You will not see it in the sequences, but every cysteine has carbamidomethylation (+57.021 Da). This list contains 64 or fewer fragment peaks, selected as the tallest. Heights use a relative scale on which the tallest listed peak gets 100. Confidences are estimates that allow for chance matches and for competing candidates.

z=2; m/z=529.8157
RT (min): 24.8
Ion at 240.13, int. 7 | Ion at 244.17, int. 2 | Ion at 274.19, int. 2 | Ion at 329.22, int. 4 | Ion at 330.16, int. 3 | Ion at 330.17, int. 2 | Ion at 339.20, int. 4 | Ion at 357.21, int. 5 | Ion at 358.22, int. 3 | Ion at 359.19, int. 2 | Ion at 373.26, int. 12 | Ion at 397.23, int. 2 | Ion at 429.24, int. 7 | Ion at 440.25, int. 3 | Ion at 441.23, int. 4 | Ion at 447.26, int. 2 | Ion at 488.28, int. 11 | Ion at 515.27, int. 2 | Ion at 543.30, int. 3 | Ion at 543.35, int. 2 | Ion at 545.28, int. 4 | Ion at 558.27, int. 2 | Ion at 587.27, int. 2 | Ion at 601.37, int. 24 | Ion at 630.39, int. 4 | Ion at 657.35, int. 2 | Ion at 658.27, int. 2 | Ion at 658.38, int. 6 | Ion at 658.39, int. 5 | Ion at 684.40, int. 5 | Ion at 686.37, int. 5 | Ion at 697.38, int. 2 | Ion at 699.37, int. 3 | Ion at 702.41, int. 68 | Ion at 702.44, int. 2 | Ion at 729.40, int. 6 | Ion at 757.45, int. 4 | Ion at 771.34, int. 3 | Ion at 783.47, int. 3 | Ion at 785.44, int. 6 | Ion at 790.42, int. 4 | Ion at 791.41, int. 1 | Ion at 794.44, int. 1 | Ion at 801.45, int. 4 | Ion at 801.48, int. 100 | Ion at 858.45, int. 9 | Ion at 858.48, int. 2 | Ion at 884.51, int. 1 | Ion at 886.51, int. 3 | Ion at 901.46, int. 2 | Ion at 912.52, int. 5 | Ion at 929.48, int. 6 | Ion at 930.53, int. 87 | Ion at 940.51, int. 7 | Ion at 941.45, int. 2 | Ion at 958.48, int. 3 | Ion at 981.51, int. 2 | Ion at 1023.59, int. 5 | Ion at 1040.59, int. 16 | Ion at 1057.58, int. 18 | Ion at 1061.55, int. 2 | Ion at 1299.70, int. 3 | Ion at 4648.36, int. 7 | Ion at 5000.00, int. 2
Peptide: KEVTLDVVR
Match confidence: very high, 99%
Modified residues: none | Formula: C46H83N13O15 | Calculated monoisotopic mass: 1057.6132 Da | Mass error: +3.5 ppm | Explained intensity: 71% | Bonds covered: 8 of 8 | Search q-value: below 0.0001 | Precursor neutral mass: 1057.617 Da | Order not fixed by the main ion series: none
Annotation:
Ion at 240.13, int. 7 (b2-H2O) | Ion at 244.17, int. 2 (none) | Ion at 274.19, int. 2 (y2) | Ion at 329.22, int. 4 (a3) | Ion at 330.16, int. 3 (none) | Ion at 330.17, int. 2 (internal-EVT) | Ion at 339.20, int. 4 (b3-H2O) | Ion at 357.21, int. 5 (b3) | Ion at 358.22, int. 3 (none) | Ion at 359.19, int. 2 (none) | Ion at 373.26, int. 12 (y3) | Ion at 397.23, int. 2 (none) | Ion at 429.24, int. 7 (internal-VTLD) | Ion at 440.25, int. 3 (b4-H2O) | Ion at 441.23, int. 4 (b4-NH3) | Ion at 447.26, int. 2 (none) | Ion at 488.28, int. 11 (y4) | Ion at 515.27, int. 2 (none) | Ion at 543.30, int. 3 (none) | Ion at 543.35, int. 2 (none) | Ion at 545.28, int. 4 (none) | Ion at 558.27, int. 2 (none) | Ion at 587.27, int. 2 (none) | Ion at 601.37, int. 24 (y5) | Ion at 630.39, int. 4 (none) | Ion at 657.35, int. 2 (none) | Ion at 658.27, int. 2 (none) | Ion at 658.38, int. 6 (a6) | Ion at 658.39, int. 5 (none) | Ion at 684.40, int. 5 (y6-H2O) | Ion at 686.37, int. 5 (b6) | Ion at 697.38, int. 2 (none) | Ion at 699.37, int. 3 (none) | Ion at 702.41, int. 68 (y6) | Ion at 702.44, int. 2 (none) | Ion at 729.40, int. 6 (none) | Ion at 757.45, int. 4 (a7) | Ion at 771.34, int. 3 (none) | Ion at 783.47, int. 3 (y7-H2O) | Ion at 785.44, int. 6 (b7) | Ion at 790.42, int. 4 (none) | Ion at 791.41, int. 1 (none) | Ion at 794.44, int. 1 (none) | Ion at 801.45, int. 4 (none) | Ion at 801.48, int. 100 (y7) | Ion at 858.45, int. 9 (none) | Ion at 858.48, int. 2 (none) | Ion at 884.51, int. 1 (b8) | Ion at 886.51, int. 3 (none) | Ion at 901.46, int. 2 (none) | Ion at 912.52, int. 5 (y8-H2O) | Ion at 929.48, int. 6 (none) | Ion at 930.53, int. 87 (y8) | Ion at 940.51, int. 7 (none) | Ion at 941.45, int. 2 (none) | Ion at 958.48, int. 3 (none) | Ion at 981.51, int. 2 (none) | Ion at 1023.59, int. 5 (none) | Ion at 1040.59, int. 16 (none) | Ion at 1057.58, int. 18 (none) | Ion at 1061.55, int. 2 (none) | Ion at 1299.70, int. 3 (none) | Ion at 4648.36, int. 7 (none) | Ion at 5000.00, int. 2 (none)

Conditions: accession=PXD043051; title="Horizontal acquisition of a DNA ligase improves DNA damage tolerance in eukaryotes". Organism of origin: Adineta vaga. Sample details: material: whole animal soluble protein extract. Proteolytic enzyme: trypsin. The instrument in this experiment was timsTOF Pro.